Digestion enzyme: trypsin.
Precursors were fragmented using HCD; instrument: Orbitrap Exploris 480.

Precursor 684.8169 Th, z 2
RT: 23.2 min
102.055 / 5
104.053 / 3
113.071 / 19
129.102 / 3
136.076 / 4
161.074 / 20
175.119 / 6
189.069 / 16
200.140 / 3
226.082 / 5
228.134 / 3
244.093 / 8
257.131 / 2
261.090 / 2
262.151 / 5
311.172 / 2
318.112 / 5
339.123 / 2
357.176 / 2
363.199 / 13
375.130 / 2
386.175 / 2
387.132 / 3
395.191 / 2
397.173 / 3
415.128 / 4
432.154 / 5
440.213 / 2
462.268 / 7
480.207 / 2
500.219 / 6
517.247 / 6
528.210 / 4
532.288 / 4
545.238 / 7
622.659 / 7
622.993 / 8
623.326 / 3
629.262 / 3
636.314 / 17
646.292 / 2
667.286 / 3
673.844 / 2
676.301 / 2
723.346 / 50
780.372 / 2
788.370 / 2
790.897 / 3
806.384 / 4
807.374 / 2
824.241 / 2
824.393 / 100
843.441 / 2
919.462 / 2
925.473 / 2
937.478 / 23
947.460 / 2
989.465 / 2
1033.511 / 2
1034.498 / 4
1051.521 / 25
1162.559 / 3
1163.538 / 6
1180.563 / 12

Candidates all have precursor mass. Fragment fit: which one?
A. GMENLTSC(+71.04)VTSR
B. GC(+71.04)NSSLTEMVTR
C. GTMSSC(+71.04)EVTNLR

GMENLTSC(+71.04)VTSR, option A. b and y ion matches: 15 for A, 1 for B and 1 for C.

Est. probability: 90%
Peak labels: 824.393 y7, 723.346 y6, 1051.521 y9, 937.478 y8, 161.074 a2, 636.314 y5, 189.069 b2, 363.199 y3, 1180.563 y10, 244.093 int. EN, 545.238 b5, 462.268 y4, 175.119 y1, 1163.538 y10-17, 517.247 a5, 226.082 int. EN-18, 432.154 b4, 262.151 y2, 318.112 b3, 102.055 E immonium, 528.210 b5-17, 1034.498 y9-17, 415.128 b4-17, 806.384 y7-18, 629.262 b6-17, 1162.559 y10-18, 200.140 int. NL-28, 104.053 M immonium, 228.134 int. NL, 919.462 y8-18, 357.176 int. ENL, 261.090 int. ME, 676.301 precursor-17^2, 807.374 y7-17, 646.292 b6, 375.130 int. MEN, 1033.511 y9-18